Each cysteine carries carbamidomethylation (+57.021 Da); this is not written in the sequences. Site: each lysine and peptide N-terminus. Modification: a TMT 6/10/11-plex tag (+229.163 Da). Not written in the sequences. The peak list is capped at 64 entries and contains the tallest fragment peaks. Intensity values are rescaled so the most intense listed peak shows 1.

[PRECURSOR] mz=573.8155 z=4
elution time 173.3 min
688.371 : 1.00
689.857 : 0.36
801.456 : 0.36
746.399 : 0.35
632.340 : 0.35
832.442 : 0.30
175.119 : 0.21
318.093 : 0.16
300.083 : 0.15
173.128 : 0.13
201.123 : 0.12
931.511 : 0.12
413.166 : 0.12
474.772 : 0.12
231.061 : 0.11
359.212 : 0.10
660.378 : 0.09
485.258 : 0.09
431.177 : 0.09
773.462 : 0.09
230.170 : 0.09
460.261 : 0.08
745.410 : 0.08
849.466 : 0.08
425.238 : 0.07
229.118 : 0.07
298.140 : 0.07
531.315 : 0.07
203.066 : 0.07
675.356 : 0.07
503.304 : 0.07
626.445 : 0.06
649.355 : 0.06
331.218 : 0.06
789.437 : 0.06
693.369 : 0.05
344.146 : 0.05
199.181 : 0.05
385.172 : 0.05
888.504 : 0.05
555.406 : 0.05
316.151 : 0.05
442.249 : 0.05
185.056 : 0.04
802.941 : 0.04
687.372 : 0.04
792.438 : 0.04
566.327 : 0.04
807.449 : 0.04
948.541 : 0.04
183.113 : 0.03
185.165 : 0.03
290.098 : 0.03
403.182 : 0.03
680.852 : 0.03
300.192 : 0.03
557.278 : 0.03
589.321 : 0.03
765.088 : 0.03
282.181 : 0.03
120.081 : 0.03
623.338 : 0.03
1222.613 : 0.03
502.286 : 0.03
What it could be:
  ETDLLLDDSLVSIFGNRR	confident
Mods: only the fixed ones | Formula: C97[13C]4H167N26[15N]O33 | Calculated monoisotopic mass: 2291.2324 Da | Explained intensity: 85% | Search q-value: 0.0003 | Species: Homo sapiens | Precursor neutral mass: 2291.233 Da | Order not shown by the fragments: D3-L4, D8-S9, S12-I13, G15-N16
Peak annotations: 175.119 y1, 331.218 y2, 502.286 y4, 649.355 y5, 849.466 y7, 425.238 y7++, 948.541 y8, 474.772 y8++, 531.315 y9++, 632.340 y11++, 689.857 y12++, 746.399 y13++, 802.941 y14++, 359.212 b1, 460.261 b2, 688.371 b4, 801.456 b5, 485.258 y4-NH3, 745.410 y6-NH3, 832.442 y7-NH3, 931.511 y8-NH3, 623.338 y11-H2O++, 680.852 y12-H2O++, 442.249 b2-H2O, 557.278 b3-H2O, 660.378 a4, 773.462 a5, 173.128 internal-SL-CO, 183.113 internal-SL-H2O, 185.056 internal-DS-H2O, 201.123 internal-SL, 203.066 internal-DS, 229.118 internal-DL, 231.061 internal-DD, 282.181 internal-SLV-H2O, 298.140 internal-DSL-H2O, 300.083 internal-DDS-H2O, 300.192 internal-SLV, 316.151 internal-DSL, 318.093 internal-DDS, 344.146 internal-LDD, 431.177 internal-LDDS, 120.081 imm F, 230.170 tag ion

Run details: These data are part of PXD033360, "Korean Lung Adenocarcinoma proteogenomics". The sample was sourced from Homo sapiens. Sample conditions: material: lung tissue; clinical group: never-smoker lung adenocarcinoma without EGFR or ALK alteration; extract: tryptic peptides, high-pH reversed-phase fraction, global proteome; fraction: 20. The protein sample was treated with trypsin for digestion. Setup: Q Exactive, HCD.